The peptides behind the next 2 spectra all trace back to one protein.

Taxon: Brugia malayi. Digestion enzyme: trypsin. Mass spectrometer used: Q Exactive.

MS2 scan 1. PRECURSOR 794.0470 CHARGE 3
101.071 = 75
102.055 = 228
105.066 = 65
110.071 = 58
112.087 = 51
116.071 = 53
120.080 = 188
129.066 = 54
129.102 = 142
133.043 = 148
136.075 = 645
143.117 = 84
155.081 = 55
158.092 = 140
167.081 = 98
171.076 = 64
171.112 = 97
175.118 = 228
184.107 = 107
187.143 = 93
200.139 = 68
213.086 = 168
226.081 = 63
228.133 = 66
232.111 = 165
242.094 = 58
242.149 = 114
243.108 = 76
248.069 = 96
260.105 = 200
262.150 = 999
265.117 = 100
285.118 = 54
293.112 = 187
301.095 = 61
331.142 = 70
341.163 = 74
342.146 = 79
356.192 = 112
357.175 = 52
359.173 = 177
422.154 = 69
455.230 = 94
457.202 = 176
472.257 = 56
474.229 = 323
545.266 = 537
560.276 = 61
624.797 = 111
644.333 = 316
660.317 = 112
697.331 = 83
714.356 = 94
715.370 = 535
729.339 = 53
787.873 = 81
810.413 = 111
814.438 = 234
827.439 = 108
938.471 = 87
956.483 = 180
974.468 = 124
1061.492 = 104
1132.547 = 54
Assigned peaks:
175.118: y1+
262.150: y2+
474.229: y4+
545.266: y5+
644.333: y6+
715.370: y7+
814.438: y8+
974.468: y9+
1061.492: y10+
1132.547: y11+
260.105: b2+
359.173: b3+
472.257: b4+
714.356: b6+
827.439: b7+
956.483: b8+
158.092: y1-NH3+
457.202: y4-NH3+
242.094: b2-H2O+
341.163: b3-H2O+
342.146: b3-NH3+
455.230: b4-NH3+
697.331: b6-NH3+
810.413: b7-NH3+
938.471: b8-H2O+
101.071: a1+
232.111: a2+
143.117: VA-CO internal
171.112: VA internal
200.139: NI-CO internal
213.086: PD internal
228.133: NI internal
242.149: LQ internal
243.108: QN internal
248.069: SC[Carbamidomethyl] internal
265.117: EY-CO internal
293.112: EY internal
331.142: C[Carbamidomethyl]VA internal
356.192: LQN internal
357.175: NIE internal
422.154: EYE internal
102.055: imm E
112.087: imm R-NH3
133.043: imm C(cam)
136.075: imm Y
ID: QMVLQNIEYEASC[Carbamidomethyl]VAVAPDSR
Reliability: high
Not ruled out: none in contention

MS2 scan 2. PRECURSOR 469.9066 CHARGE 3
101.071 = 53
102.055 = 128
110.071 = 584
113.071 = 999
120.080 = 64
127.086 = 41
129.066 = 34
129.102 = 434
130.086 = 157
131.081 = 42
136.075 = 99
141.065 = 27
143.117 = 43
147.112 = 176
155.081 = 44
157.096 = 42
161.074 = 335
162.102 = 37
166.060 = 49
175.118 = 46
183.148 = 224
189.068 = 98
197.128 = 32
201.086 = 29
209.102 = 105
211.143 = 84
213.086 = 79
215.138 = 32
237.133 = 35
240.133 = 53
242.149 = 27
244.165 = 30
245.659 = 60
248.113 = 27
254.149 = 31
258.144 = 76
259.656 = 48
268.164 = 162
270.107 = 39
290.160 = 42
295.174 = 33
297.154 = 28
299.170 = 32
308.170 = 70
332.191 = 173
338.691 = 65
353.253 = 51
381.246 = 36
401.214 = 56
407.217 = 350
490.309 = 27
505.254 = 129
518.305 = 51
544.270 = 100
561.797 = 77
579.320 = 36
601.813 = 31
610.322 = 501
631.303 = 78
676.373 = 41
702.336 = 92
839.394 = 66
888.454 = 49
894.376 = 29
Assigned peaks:
147.112: y1+
332.191: y3+
544.270: y5+
631.303: y6+
702.336: y7+
839.394: y8+
505.254: y10++
561.797: y11++
610.322: y12++
407.217: y12+++
189.068: b2+
129.102: y1-H2O+
130.086: y1-NH3+
258.144: y2-NH3+
601.813: y12-NH3++
161.074: a2+
268.164: PLG internal
270.107: PDG internal
308.170: GLH internal
381.246: PLGL internal
518.305: PLGLH internal
101.071: imm Q
110.071: imm H
ID: GMPLGLHASPDGQK
Reliability: high
Not ruled out: none in contention

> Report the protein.
Actin-interacting protein 1 (Bm13695, A0A0K0IYL8).

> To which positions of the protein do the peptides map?
GMPLGLHASPDGQK (22-35), QMVLQNIEYEASCVAVAPDSR (444-464).

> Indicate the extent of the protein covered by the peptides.
Coverage 6% (35/614 residues).